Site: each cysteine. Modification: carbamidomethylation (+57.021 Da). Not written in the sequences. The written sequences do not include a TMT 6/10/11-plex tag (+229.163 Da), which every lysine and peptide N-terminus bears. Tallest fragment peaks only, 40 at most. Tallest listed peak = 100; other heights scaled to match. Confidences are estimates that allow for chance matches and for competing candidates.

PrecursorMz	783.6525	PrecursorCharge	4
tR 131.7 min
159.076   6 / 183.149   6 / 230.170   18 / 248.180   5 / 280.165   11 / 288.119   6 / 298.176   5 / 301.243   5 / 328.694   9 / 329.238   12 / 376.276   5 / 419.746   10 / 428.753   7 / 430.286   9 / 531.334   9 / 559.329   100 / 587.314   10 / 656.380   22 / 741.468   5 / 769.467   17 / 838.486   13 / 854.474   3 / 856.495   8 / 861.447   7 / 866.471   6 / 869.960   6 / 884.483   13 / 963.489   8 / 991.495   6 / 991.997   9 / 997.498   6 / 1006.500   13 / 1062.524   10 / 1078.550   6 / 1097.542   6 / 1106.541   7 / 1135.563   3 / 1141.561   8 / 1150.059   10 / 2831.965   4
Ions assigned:
329.238,b1 +V
430.286,b2 +T
559.329,b3 +E
656.380,b4 +P
769.467,b5 +I
856.495,b6 +S
587.314,y5-CH4SO
884.483,y8-CH4SO
838.486,b6-H2O
301.243,a1
531.334,a3
741.468,a5
159.076,internal-SA
280.165,internal-PIS-H2O
288.119,internal-SAE
298.176,internal-PIS
230.170,whole tag
Assignment: VTEPISAESGEQVERVNEPSILEM(+15.99)SR - toss-up
Observed mass: 3130.581 Da

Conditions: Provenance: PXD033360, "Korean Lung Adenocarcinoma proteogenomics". Species: Homo sapiens. The sample: material: lung tissue; clinical group: never-smoker lung adenocarcinoma without EGFR or ALK alteration; extract: tryptic peptides, high-pH reversed-phase fraction, global proteome; fraction: 16. The digest was prepared with trypsin. MS2 spectra: HCD, acquired on Q Exactive.